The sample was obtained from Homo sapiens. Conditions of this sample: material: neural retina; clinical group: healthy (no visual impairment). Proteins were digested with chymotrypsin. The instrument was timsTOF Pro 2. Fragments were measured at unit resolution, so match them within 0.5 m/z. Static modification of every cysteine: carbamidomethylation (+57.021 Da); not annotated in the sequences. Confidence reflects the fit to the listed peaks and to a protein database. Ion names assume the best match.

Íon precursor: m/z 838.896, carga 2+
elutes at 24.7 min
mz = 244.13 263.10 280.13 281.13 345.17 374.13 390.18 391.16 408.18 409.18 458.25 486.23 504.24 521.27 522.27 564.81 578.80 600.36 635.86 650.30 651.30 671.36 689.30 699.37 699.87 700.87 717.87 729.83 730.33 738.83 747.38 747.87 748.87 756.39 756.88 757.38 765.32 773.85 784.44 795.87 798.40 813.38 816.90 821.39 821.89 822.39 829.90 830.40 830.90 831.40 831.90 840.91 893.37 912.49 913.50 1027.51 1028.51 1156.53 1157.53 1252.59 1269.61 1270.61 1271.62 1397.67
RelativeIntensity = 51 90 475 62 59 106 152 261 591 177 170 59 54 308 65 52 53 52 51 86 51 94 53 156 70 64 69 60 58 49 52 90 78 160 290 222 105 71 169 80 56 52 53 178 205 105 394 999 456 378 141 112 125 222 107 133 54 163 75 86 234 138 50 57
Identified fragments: b2 at 244.13, y2-17 at 263.10, y2 at 280.13, b3 at 345.17, y3-18 at 390.18, y3-17 at 391.16, y3 at 408.18, y3 13C at 409.18, b4 at 458.25, y4-17 at 504.24, y4 at 521.27, y4 13C at 522.27, b10^2 at 578.80, y5 at 650.30, b6 at 671.36, b12^2 at 699.37, b13^2 or a7 at 756.39, y6 at 765.32, b7 at 784.44, precursor-18^2 at 829.90, y7 at 893.37, b8 at 912.49, b8 13C at 913.50, b9 at 1027.51, b9 13C at 1028.51, b10 at 1156.53, b10 13C at 1157.53, b11-17 at 1252.59, b11 at 1269.61, b11 13C at 1270.61, b12 at 1397.67
Putative peptide: QDTIGRLQDEIQNM[Oxidation], firm, 99%
Molecular formula: C67H113N21O27S
Monoisotopic mass: 1675.7835 Da
Matched intensity: 53%
Bonds covered: 10 of 13
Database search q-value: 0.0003
Protein: Vimentin (VIM, P08670)
Position in protein: 359-372
Neutral mass: 1675.777 Da
Cleavage: one end was not made by the enzyme
Order taken from the database: Q1-D2, G5-R6, N13-M14